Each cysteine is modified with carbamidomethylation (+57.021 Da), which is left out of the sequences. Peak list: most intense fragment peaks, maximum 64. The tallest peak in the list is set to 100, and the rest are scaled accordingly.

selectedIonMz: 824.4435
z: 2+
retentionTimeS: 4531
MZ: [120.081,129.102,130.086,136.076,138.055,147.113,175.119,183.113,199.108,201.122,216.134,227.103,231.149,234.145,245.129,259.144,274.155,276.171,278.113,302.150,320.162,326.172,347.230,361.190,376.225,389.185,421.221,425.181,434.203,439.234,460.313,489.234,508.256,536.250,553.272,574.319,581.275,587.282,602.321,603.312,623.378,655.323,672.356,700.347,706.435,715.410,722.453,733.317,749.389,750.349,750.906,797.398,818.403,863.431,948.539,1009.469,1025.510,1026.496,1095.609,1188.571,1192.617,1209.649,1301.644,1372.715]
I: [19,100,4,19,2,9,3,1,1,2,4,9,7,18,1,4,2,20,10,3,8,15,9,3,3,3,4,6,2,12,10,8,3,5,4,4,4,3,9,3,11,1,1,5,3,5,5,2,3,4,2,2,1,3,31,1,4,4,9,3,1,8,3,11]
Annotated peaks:
  120.081 imm(F)
  129.102 y1-H2O
  130.086 y1-NH3
  136.076 imm(Y)
  147.113 y1
  183.113 internal LS-H2O
  199.108 internal PE-CO
  201.122 internal LS
  216.134 y2-H2O
  227.103 internal PE
  234.145 y2
  245.129 internal FP
  259.144 b2-NH3
  276.171 b2
  278.113 internal YN
  326.172 internal PEV
  347.230 y3
  376.225 internal VYL
  421.221 b3-H2O
  425.181 internal YNF
  439.234 b3
  460.313 y4
  489.234 internal PEVY
  536.250 b4-NH3
  553.272 b4
  602.321 internal PEVYL
  623.378 y5
  700.347 b5
  750.906 y12^2+
  797.398 b6
  948.539 y8
  1025.510 b8
  1095.609 y9
  1188.571 b9
  1192.617 y10-NH3
  1209.649 y10
  1372.715 y11
Suggested sequence: FKYNFPEVYLLSK
ID confidence: very strong, 99%
Close rivals: none found
Chemical formula: C82H118N16O20; Monoisotopic mass: 1646.8708 Da; Precursor error: +1.0 ppm; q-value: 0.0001; Protein: VWFD domain-containing protein (DPMN_105036, A0A9D4H8U5); Position in protein: 117-129; Species: Dreissena polymorpha; Neutral mass: 1646.872 Da; Residues the ladder does not order: E7-V8

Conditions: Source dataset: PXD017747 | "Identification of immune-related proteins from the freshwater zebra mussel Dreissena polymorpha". The origin of the sample is Dreissena polymorpha. Digestion enzyme: trypsin. The data come from Q Exactive HF.